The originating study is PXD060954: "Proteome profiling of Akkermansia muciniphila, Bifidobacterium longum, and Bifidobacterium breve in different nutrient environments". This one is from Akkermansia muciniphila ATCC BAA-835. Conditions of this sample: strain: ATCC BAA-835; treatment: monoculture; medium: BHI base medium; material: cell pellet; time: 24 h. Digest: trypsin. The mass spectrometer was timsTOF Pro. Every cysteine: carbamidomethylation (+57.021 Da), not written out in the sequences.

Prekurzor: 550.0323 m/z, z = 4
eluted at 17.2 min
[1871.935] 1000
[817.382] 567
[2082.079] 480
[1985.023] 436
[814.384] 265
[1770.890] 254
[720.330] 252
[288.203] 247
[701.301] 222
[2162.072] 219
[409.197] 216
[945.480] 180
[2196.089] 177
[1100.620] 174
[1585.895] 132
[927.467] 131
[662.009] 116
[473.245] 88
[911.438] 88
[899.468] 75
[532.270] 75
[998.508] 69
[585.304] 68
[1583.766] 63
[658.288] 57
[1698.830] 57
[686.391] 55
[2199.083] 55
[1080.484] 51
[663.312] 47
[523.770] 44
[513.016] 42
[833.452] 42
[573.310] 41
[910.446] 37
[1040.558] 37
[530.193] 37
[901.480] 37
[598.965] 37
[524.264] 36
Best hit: DPITCRPADLIKPGMEDLR (almost certain)
Modified residues: only the fixed ones | Monoisotopic mass: 2196.1031 Da | Error: -1.4 ppm | Matched intensity: 66% | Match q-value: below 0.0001 | Protein: Methylmalonyl-CoA carboxytransferase (Amuc_2034, B2UP73) | Residues: 395-413 | Protein's organism: Akkermansia muciniphila
Peak assignments:
288.203  y2
532.270  y4
663.312  y5
720.330  y6
817.382  y7
409.197  y7(2+)
945.480  y8
473.245  y8(2+)
1770.890  y15
1871.935  y16
1985.023  y17
2082.079  y18
911.438  b8
598.965  b16(3+)
927.467  y8-H2O
1040.558  y9-H2O
530.193  PGMED internal